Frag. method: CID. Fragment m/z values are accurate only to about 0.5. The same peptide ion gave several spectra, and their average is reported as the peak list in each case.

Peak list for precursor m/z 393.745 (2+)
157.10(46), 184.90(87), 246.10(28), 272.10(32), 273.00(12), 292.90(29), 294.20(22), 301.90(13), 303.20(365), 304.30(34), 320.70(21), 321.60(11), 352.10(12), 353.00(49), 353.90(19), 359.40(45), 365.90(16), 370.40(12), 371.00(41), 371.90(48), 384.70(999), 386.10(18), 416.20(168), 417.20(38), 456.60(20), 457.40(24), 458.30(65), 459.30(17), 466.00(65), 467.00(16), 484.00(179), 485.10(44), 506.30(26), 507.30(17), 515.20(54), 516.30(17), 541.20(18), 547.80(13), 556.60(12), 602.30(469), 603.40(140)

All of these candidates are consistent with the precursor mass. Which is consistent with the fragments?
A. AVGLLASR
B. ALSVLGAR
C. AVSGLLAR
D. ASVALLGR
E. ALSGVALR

B = ALSVLGAR. The b and y ion matches total 0 for A, 11 for B, 3 for C, 1 for D and 7 for E.

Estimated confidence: 0.98
Ions assigned: 384.70 [precursor-18^2] | 602.30 [y6] | 303.20 [y3] | 484.00 [b5] | 416.20 [y4] | 603.40 [y6 M+1] | 184.90 [b2] | 515.20 [y5] | 485.10 [b5 M+1] | 371.00 [b4] | 417.20 [y4 M+1] | 272.10 [b3] | 246.10 [y2] | 516.30 [y5 M+1]